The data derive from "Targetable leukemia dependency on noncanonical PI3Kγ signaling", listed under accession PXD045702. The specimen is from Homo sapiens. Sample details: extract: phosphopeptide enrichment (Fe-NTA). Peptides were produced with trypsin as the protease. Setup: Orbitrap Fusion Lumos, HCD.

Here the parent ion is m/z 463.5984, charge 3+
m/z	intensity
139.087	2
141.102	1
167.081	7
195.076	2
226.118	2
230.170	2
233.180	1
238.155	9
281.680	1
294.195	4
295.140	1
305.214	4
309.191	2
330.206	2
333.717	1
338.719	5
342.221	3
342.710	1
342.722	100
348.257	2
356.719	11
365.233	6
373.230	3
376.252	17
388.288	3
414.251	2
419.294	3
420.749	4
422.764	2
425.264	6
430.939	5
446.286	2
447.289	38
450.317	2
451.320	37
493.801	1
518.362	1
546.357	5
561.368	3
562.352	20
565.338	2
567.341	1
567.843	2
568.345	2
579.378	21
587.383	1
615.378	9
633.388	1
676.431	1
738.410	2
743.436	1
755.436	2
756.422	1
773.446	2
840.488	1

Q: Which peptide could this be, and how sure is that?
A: [+304.2071]-AAVS[+79.9663]PQK[+304.2071] [high, 99%]

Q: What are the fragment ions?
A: 226.118 (int(PQ)), 281.680 (y2-NH3++), 305.214 (intact tag), 330.206 (y3-NH3++), 338.719 (y3++), 348.257 (a1+), 373.230 (y4-H3PO4++), 376.252 (b1+), 419.294 (a2+), 422.764 (y5-H3PO4++), 430.939 (p-H3PO4+++), 447.289 (b2+), 451.320 (y1+), 518.362 (a3+), 546.357 (b3+), 561.368 (y2-H2O+), 562.352 (y2-NH3+), 579.378 (y2+), 615.378 (b4-H3PO4+), 676.431 (y3+), 840.488 (b6-H3PO4+)

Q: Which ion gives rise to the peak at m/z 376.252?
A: m/z 376.252 is assigned as b1+, that is, the first residue (A), charge 1+.

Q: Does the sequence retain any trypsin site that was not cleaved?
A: No.

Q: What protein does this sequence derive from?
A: Breast cancer metastasis-suppressor 1 (BRMS1, Q9HCU9), residues 234 to 240.

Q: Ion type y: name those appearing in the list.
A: y1, y2 and y3.